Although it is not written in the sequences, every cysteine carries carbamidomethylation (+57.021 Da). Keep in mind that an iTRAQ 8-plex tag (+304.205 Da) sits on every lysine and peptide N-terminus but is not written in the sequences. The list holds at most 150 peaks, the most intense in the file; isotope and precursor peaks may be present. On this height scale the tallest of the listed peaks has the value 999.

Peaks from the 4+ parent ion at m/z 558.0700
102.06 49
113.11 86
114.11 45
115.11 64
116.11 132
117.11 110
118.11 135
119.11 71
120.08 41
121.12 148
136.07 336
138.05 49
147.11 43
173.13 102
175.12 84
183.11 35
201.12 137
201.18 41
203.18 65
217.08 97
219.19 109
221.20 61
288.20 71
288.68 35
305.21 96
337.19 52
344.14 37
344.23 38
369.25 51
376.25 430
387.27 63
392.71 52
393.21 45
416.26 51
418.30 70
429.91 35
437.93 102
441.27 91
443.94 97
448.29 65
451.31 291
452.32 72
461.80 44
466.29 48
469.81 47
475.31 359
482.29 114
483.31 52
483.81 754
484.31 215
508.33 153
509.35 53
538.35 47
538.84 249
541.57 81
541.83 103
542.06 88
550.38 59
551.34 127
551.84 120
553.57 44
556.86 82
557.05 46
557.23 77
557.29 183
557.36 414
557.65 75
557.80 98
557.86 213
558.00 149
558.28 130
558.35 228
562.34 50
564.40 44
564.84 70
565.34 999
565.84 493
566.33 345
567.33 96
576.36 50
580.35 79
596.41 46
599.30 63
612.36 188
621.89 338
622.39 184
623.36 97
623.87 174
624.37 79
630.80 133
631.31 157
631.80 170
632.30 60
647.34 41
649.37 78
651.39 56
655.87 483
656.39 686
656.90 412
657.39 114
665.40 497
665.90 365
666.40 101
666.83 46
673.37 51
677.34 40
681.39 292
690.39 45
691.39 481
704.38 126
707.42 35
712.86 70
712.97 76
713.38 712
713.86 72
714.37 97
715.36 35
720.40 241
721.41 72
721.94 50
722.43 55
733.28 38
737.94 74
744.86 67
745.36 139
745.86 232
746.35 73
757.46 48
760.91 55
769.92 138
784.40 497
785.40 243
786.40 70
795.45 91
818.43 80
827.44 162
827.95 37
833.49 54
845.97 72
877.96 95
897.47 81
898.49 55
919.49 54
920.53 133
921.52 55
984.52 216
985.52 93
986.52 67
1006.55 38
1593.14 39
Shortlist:
1. AVTDLDSM[+15.9949]LEQVRK (0.90)
PTMs: oxidation on M8; Molecular formula: C81[13C]14H165N25[15N]2O31S; Calculated monoisotopic mass: 2228.2296 Da; Precursor error: +9.5 ppm; Intensity explained: 27%; Organism: Phaeodactylum tricornutum; Precursor neutral mass: 2228.251 Da; Residues whose order the peaks leave open: E10-R13
Peak labels:
mz,ion
102.06,E immonium
113.11,reporter
114.11,reporter
115.11,reporter
116.11,reporter
117.11,reporter
118.11,reporter
119.11,reporter
121.12,reporter
305.21,whole tag
344.14,internal DLD
376.25,b1
451.31,y1
452.32,y1 iso1
475.31,b2
482.29,y5++
538.84,y6++
542.06,p-CH4SO++++
576.36,b3
580.35,y7-CH4SO++
612.36,y7++
623.87,y8-CH4SO++
624.37,y8-CH4SO++ iso1
655.87,y8++
673.37,b4-H2O
691.39,b4
704.38,y9-H2O++
713.38,y9++
760.91,y10-H2O++
769.92,y10++
818.43,y11-H2O++
827.44,y11++
827.95,y11++ iso1
845.97,y12-CH4SO++
877.96,y12++
919.49,b6

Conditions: Sample species: Phaeodactylum tricornutum. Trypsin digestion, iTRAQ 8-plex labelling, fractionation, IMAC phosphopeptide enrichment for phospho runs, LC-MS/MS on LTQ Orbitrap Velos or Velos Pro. Experimental condition: material: cells. Protein digestion was performed with trypsin. Analysis was carried out on LTQ Orbitrap Velos.